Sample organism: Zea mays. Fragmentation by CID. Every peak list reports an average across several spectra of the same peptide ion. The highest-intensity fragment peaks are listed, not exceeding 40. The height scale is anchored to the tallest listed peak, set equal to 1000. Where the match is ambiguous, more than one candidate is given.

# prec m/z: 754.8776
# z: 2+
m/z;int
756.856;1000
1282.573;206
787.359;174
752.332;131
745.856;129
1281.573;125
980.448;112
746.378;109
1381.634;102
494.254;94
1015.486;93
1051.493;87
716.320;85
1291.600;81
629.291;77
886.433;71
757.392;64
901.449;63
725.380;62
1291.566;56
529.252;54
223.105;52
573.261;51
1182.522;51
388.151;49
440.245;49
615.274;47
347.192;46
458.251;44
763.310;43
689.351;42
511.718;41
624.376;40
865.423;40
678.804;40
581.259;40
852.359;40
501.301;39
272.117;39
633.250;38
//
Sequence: KVTEADIEEFEAK
Confidence: 99%
Other contenders: -
Chemical formula: C66H105N15O25 | Theoretical neutral mass: 1507.7406 Da
Explained peaks: 347.192 (y3), 440.245 (b4-H2O), 458.251 (b4), 494.254 (y4), 573.261 (b10-NH3^2), 745.856 (precursor-H2O^2), 746.378 (precursor-NH3^2), 752.332 (y6), 757.392 (b7), 865.423 (y7), 886.433 (b8), 980.448 (y8), 1015.486 (b9), 1051.493 (y9), 1281.573 (y11), 1291.600 (b11)